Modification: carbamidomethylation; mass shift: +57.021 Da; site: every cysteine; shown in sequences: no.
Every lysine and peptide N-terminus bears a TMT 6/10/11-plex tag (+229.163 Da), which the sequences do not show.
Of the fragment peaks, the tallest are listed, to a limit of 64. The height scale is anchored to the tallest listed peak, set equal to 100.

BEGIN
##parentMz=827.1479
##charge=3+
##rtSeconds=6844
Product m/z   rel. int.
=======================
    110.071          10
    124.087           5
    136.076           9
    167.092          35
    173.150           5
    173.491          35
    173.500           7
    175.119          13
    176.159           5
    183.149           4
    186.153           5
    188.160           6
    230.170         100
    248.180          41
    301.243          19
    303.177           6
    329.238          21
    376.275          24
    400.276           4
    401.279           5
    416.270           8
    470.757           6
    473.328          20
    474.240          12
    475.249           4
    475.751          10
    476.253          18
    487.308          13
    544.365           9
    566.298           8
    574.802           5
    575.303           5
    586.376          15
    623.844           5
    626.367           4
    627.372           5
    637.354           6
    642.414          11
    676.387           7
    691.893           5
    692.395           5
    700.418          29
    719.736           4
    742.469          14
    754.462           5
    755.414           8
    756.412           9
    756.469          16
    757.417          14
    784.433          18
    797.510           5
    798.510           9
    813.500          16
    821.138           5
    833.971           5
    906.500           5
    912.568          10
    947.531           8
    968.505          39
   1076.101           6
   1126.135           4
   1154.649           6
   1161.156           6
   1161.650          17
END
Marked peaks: {"230.170": "whole tag", "301.243": "a1", "329.238": "b1", "376.275": "y1", "416.270": "b2", "475.751": "y6-H2O(2+)", "487.308": "b3", "586.376": "b4", "637.354": "y3", "691.893": "y8(2+)", "692.395": "y8(2+) iso1", "700.418": "b5", "756.469": "b11(2+)", "813.500": "b6", "821.138": "p-H2O(3+)", "833.971": "y11(2+)", "912.568": "b7", "947.531": "y13(2+)", "968.505": "y6", "1076.101": "y16(2+)"}
Potential peptides: {"VSAVNIVGQGKPSFCTK": 0.99}
Mods: only the fixed ones; Elemental formula: C102[13C]12H190N25[15N]3O30S; Mass error: -0.7 ppm; Bond coverage: 11 of 16; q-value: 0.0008

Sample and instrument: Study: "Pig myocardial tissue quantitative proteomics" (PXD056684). The sample comes from Sus scrofa domesticus. Sample details: strain: Large White; material: myocardial tissue. Digested with trypsin. Instrument used: Orbitrap Fusion. Fragmentation used: HCD.